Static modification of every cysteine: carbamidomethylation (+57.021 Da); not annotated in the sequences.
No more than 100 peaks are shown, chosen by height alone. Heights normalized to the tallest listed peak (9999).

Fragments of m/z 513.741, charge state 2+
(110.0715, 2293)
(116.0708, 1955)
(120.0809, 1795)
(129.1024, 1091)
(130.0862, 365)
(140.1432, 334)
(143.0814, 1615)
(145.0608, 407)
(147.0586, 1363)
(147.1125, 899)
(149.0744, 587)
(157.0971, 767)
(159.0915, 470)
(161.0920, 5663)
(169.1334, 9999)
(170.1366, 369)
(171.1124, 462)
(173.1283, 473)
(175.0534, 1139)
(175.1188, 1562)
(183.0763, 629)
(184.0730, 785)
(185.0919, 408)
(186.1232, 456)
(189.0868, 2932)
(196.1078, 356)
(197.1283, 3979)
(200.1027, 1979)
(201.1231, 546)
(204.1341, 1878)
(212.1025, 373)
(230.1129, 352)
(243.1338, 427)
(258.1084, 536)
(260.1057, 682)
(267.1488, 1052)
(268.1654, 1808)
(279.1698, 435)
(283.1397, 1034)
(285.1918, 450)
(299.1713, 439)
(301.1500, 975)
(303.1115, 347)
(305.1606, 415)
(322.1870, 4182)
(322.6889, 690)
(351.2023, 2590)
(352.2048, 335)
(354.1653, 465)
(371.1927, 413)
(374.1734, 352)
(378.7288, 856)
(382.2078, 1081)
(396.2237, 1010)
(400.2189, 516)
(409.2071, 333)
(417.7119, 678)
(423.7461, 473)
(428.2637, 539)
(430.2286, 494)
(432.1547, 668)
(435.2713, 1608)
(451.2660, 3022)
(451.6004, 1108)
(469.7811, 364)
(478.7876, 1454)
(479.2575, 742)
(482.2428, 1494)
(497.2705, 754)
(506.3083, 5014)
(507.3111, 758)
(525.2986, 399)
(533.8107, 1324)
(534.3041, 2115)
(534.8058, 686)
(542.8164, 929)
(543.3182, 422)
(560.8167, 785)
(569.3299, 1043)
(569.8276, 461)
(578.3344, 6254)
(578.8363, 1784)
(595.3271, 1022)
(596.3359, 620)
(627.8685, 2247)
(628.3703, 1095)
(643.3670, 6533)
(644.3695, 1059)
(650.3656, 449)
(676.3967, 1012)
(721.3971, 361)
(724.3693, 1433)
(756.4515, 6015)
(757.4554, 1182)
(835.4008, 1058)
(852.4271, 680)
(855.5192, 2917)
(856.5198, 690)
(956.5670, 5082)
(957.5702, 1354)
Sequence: [+43.0058]-MQELMFGK (uncertain)
Neutral mass: 1025.467 Da
Ions assigned: 120.0809 imm F | 129.1024 y1-H2O+ | 130.0862 y1-NH3+ | 147.0586 a1+ | 147.1125 y1+ | 175.0534 b1+ | 186.1232 y2-H2O+ | 204.1341 y2+ | 303.1115 b2+ | 351.2023 y3+ | 352.2048 y3+ isotope | 417.7119 y7-H2O++ | 432.1547 b3+ | 482.2428 y4+ | 595.3271 y5+ | 596.3359 y5+ isotope | 724.3693 y6+ | 835.4008 y7-NH3+ | 852.4271 y7+

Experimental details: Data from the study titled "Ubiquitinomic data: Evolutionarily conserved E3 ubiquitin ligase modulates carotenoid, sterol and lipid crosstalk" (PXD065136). Derived from Phaffia rhodozyma. Recorded for this sample: strain: CBS 6938; genotype: wild type; material: cells; time: 12 h culture; extract: K-ε-GG ubiquitin remnant peptide enrichment. Enzyme: trypsin. These are HCD spectra acquired on Q Exactive HF-X.